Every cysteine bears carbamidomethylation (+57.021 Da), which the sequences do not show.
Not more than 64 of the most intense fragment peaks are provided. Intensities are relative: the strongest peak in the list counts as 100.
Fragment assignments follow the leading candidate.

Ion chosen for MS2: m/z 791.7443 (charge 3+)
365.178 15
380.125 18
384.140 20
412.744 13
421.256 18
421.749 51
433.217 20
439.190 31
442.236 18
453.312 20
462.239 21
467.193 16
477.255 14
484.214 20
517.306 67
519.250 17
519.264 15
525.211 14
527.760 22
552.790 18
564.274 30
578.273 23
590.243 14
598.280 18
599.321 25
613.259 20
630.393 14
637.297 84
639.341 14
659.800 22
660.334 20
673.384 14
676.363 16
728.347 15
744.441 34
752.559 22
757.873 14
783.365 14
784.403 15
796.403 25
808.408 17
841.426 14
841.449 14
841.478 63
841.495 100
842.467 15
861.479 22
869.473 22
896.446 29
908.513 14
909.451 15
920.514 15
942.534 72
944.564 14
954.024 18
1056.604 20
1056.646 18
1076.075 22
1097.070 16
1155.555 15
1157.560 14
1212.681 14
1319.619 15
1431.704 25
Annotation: 421.26: y8²⁺, 467.19: b4, 517.31: y5, 630.39: y6, 637.30: b6, 744.44: y7, 841.50: y8, 942.53: y9, 954.02: y19²⁺, 1076.08: y21-H2O²⁺, 1155.56: b12, 1431.70: b14
Ranking:
  GFDFGIGLGAGYYITPNIGLTAR, probability 0.90
Modified residues: none; Calculated mass: 2372.2165 Da; Share of listed intensity explained: 32%; Measured neutral mass: 2372.211 Da; Order not fixed by the main ion series: G1-F4, G5-I6, G7-Y12, Y13-I14, G19-R23

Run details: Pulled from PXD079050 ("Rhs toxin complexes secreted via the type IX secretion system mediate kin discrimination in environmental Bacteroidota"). organism=Chryseobacterium nematophagum. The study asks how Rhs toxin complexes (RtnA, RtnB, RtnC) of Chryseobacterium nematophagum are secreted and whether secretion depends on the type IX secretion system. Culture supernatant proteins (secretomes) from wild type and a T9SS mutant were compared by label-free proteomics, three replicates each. Overnight culture supernatants were filtered and proteins precipitated with TCA, then digested with trypsin by FASP. Peptides were run by nanoLC on a C18 Aurora column coupled to a timsTOF HT in DDA-PASEF mode. Experimental condition: material: culture supernatant (secreted proteins); genotype: wild type; time: overnight culture; extract: TCA precipitation. Protein cleavage by trypsin. Tandem mass spectra were obtained on timsTOF HT.